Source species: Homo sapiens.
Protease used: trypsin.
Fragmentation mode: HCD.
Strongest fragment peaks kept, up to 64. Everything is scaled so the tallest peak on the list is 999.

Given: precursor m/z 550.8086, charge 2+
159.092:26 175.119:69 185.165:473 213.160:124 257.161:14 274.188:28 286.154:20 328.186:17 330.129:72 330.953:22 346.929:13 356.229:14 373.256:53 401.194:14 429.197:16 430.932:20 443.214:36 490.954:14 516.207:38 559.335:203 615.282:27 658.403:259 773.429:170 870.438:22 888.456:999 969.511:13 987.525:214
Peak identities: 175.119 y1 +R | 274.188 y2 +V | 373.256 y3 +V | 559.335 y4 +W | 658.403 y5 +V | 773.429 y6 +D | 888.456 y7 +D | 987.525 y8 +V | 213.160 b2 +IV | 328.186 b3 +D | 443.214 b4 +D | 257.161 y2-NH3 | 356.229 y3-NH3 | 870.438 y7-H2O | 969.511 y8-H2O | 185.165 a2 | 286.154 internal-VW | 330.129 internal-VDD | 429.197 internal-VDDV | 516.207 internal-DDVW | 159.092 immonium W
First choice: IVDDVWVVR - confident, 99%
Elemental formula: C51H81N13O14
Mass error: +0.0 ppm
Bonds covered: 8 of 8
Protein match: Acid phosphatase type 7 (ACP7, Q6ZNF0)
Protein's organism: Homo sapiens
Stretches of unproven order: none